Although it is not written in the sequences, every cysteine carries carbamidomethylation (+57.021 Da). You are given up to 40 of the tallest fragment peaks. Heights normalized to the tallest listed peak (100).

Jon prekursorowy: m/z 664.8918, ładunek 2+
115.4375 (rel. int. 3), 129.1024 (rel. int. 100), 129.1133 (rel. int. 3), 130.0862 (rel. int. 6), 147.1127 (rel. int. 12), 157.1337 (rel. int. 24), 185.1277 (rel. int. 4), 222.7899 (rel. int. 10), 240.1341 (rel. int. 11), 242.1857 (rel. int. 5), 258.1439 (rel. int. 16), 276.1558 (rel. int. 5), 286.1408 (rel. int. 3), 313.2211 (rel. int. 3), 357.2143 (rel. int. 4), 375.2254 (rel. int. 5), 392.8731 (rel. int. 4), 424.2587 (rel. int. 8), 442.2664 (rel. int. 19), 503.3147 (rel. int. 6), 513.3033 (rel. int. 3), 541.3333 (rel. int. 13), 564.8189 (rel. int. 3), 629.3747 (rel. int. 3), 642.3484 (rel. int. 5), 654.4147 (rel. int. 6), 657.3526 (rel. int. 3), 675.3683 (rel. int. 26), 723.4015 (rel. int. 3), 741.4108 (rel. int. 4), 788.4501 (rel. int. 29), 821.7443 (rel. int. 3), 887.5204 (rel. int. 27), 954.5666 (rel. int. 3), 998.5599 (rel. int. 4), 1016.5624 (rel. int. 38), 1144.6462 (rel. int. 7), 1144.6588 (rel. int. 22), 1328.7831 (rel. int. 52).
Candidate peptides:
  ALKEVLGDKVEK (very high)
Modified residues: none | Chemical formula: C59H105N15O19 | Theoretical neutral mass: 1327.7711 Da | Precursor error: -1.6 ppm | Explained intensity: 88% | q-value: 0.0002 | Neutral mass: 1327.769 Da
Fragment annotation:
115.4375 (rel. int. 3) = unknown, 129.1024 (rel. int. 100) = y1-H2O, 129.1133 (rel. int. 3) = unknown, 130.0862 (rel. int. 6) = y1-NH3, 147.1127 (rel. int. 12) = y1, 157.1337 (rel. int. 24) = a2, 185.1277 (rel. int. 4) = b2, 222.7899 (rel. int. 10) = unknown, 240.1341 (rel. int. 11) = unknown, 242.1857 (rel. int. 5) = int. LK, 258.1439 (rel. int. 16) = y2-H2O, 276.1558 (rel. int. 5) = y2, 286.1408 (rel. int. 3) = int. LGD, 313.2211 (rel. int. 3) = b3, 357.2143 (rel. int. 4) = y3-H2O, 375.2254 (rel. int. 5) = y3, 392.8731 (rel. int. 4) = unknown, 424.2587 (rel. int. 8) = b4-H2O, 442.2664 (rel. int. 19) = b4, 503.3147 (rel. int. 6) = y4, 513.3033 (rel. int. 3) = unknown, 541.3333 (rel. int. 13) = b5, 564.8189 (rel. int. 3) = unknown, 629.3747 (rel. int. 3) = y11(2+), 642.3484 (rel. int. 5) = unknown, 654.4147 (rel. int. 6) = b6, 657.3526 (rel. int. 3) = y6-H2O, 675.3683 (rel. int. 26) = y6, 723.4015 (rel. int. 3) = unknown, 741.4108 (rel. int. 4) = unknown, 788.4501 (rel. int. 29) = y7, 821.7443 (rel. int. 3) = unknown, 887.5204 (rel. int. 27) = y8, 954.5666 (rel. int. 3) = b9, 998.5599 (rel. int. 4) = y9-H2O, 1016.5624 (rel. int. 38) = y9, 1144.6462 (rel. int. 7) = unknown, 1144.6588 (rel. int. 22) = y10, 1328.7831 (rel. int. 52) = prec.

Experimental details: Sample: Verticillium dahliae JR2. The sample: strain: JR2; material: mycelium; medium: simulated xylem medium; time: 2 days; extract: GFP pull-down eluate. The digest was prepared with trypsin. The instrument was Q Exactive HF. Multiply charged fragments may be listed at their singly charged m/z, since the data were charge-deconvoluted.